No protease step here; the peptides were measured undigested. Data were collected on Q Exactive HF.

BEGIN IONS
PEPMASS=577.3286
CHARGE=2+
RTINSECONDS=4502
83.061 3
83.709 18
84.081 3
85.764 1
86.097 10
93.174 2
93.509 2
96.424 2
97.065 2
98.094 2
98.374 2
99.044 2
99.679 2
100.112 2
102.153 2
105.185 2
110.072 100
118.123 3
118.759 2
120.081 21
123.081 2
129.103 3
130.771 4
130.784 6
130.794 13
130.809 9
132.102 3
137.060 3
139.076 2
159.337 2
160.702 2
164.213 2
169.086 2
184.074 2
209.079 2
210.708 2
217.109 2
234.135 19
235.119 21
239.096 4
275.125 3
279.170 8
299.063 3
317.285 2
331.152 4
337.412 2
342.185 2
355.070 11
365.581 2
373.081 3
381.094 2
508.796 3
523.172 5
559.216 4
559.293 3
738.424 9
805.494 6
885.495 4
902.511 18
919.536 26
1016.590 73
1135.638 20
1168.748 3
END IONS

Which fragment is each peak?
mz,ion
132.102,y1
279.170,y2
805.494,y7
919.536,y8
1016.590,y9
508.796,y9^2
235.119,b2
902.511,y8-17
217.109,b2-18
331.152,b3-18
86.097,Imm-L/I
110.072,Imm-H
120.081,Imm-F

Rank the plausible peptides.
HPNTRIGVFL (near certain)

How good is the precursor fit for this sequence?
Since the calculated m/z is 577.3275, the error works out to +2.0 ppm.

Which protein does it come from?
NADPH oxidase 2 (CYBB, P04839), residues 527 to 536.

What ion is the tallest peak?
m/z 110.072 is identified as Imm-H, representing the immonium ion of histidine.